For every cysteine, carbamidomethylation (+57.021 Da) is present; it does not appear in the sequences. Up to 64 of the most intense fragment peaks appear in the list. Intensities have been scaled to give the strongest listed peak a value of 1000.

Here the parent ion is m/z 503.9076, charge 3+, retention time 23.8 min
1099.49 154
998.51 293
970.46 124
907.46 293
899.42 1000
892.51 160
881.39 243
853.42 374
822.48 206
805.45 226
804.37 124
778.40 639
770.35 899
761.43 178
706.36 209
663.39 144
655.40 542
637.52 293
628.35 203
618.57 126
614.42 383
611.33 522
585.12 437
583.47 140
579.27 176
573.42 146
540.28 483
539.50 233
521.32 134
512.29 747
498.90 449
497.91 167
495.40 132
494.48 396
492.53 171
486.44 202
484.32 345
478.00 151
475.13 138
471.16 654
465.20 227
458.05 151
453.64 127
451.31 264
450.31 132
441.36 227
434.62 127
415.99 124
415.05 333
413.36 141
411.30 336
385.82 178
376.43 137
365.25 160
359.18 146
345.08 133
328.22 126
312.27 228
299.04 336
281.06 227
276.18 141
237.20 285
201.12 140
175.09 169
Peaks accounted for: 175.09 (y1), 237.20 (b2), 276.18 (b3-H2O), 312.27 (y2), 365.25 (b4), 385.82 (y6^2), 411.30 (y3), 441.36 (y7-H2O^2), 450.31 (y7^2), 471.16 (y12^3), 484.32 (a5), 497.91 (parent-H2O^3), 512.29 (b5), 540.28 (y4), 573.42 (y9^2), 611.33 (b6), 637.52 (y11^2), 655.40 (y5), 770.35 (y6), 881.39 (y7-H2O), 899.42 (y7), 970.46 (b9), 998.51 (y8), 1099.49 (b10)
Call: VHGAFVEDDEVHR
Match confidence: 99%
Could also be: none in contention
PTMs: none; Formula: C65H96N20O22; Calculated monoisotopic mass: 1508.7008 Da; Precursor mass error: +0.1 ppm; Order not fixed by the main ion series: G3-A4

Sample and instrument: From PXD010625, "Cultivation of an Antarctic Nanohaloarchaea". The sample: run type: fraction series; organism: Candidatus Nanohaloarchaeum antarcticus with Halorubrum lacusprofundi (enrichment co-culture); material: cells (whole cell protein extract); extract: SDS-PAGE gel slice, in-gel trypsin digest; fraction: gel slice 95-175 kDa. The digest was prepared with trypsin. Acquisition was done on Orbitrap Fusion Lumos. Expect fragment mass errors of up to 0.5 m/z.